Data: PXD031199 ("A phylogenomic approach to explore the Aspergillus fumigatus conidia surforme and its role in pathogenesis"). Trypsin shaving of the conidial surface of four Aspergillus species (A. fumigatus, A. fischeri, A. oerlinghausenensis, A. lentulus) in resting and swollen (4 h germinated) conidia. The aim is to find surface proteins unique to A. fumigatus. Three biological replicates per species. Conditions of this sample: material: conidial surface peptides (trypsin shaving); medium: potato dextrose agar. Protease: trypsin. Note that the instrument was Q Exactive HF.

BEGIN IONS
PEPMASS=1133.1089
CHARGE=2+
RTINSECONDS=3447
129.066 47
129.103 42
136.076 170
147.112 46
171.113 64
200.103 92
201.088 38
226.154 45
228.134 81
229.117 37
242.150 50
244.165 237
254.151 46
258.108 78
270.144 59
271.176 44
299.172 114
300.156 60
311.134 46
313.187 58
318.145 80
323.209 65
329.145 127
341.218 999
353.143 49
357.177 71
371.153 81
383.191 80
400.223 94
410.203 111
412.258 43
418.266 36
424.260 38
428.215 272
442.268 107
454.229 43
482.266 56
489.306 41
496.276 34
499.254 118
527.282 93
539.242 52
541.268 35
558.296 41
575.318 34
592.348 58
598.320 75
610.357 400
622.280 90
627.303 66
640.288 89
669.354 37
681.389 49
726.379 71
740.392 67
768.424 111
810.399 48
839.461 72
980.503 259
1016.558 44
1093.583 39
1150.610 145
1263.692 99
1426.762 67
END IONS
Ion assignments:
y1 +K	147.11
y2 +P	244.17
y3 +P	341.22
y4 +T	442.27
y6 +PA	610.36
y7 +A	681.39
y8 +S	768.42
y10 +PD	980.50
y11 +L	1093.58
y12 +G	1150.61
y13 +L	1263.69
y14 +Y	1426.76
b2 +VA	171.11
b3 +G	228.13
b4 +A	299.17
b5 +E	428.22
b6 +V	527.28
b7 +A	598.32
b8 +Q	726.38
b9 +L	839.46
y1-H2O	129.10
y2-H2O	226.15
y3-H2O	323.21
y4-H2O	424.26
y5-NH3	496.28
y6-H2O	592.35
b5-H2O	410.20
a4	271.18
internal AG	129.07
internal AQ	200.10
internal AE	201.09
internal EV	229.12
internal QL	242.15
internal GAE	258.11
internal PAT	270.14
internal AEV	300.16
internal AQL	313.19
internal AGAE	329.15
internal GAEV	357.18
internal PDSA	371.15
internal GLPD	383.19
internal VAQL	412.26
internal PDSAPA	539.24
imm. Y	136.08
Candidates, best first:
  VAGAEVAQLYLGLPDSAPATPPK (prob. 0.50)
  VAGAEVAQLYIGLPDSAPATPPK (prob. 0.50)
The I/L forms fit the peaks equally well.
Precursor neutral mass: 2264.203 Da